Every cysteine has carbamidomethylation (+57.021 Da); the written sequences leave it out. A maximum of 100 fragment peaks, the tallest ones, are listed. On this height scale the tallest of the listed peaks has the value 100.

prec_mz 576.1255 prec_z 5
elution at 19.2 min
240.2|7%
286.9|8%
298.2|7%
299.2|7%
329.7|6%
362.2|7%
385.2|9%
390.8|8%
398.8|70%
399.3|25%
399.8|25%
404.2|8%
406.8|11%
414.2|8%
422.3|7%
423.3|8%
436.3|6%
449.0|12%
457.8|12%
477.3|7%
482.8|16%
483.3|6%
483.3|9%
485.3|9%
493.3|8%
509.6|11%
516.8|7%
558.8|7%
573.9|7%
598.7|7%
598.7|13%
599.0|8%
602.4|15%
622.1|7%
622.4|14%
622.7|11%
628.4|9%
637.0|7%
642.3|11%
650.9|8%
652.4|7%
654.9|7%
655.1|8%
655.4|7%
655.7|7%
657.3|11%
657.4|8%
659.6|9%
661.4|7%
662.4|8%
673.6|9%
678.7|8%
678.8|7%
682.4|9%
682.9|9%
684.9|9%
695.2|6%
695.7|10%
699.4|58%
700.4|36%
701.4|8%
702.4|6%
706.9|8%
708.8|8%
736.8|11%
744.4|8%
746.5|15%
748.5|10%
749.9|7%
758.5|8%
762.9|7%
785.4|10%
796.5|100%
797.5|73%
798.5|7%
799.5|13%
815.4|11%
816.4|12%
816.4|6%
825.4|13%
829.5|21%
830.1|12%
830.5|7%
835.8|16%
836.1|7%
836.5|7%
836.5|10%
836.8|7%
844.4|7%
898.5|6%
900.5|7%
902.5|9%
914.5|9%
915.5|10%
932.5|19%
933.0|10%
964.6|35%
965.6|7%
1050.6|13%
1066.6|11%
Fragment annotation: 602.4 y4 | 699.4 y5 | 796.5 y6 | 398.8 y6^2 | 964.6 y8 | 482.8 y8^2 | 746.5 y13^2 | 932.5 y17^2 | 914.5 b10 | 457.8 b10^2 | 652.4 b7-NH3 | 825.4 b9-H2O | 1066.6 b12-H2O | 682.4 y5-NH3 or y12^2 | 965.6 y8 13C
First choice: VSGKPAESSAVAATEKKAVTPAPPIKRW
Estimated probability: 0.90
Modified residues: none | Formula: C129H214N36O38 | Theoretical neutral mass: 2875.5920 Da | Error: -0.3 ppm | Explained intensity: 31% | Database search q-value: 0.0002 | Protein match: NADH dehydrogenase [ubiquinone] 1 alpha subcomplex subunit 7 (NDUFA7, O95182) | Species: Homo sapiens | Order not fixed by the main ion series: V1-A10, A12-E15, K16-T20, P21-A22, I25-W28

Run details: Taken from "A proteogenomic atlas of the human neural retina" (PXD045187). Biological source: Homo sapiens. The sample: material: neural retina; clinical group: healthy (no visual impairment). The digest was prepared with chymotrypsin. Note that the instrument was timsTOF Pro 2. Fragment m/z values are accurate only to about 0.5.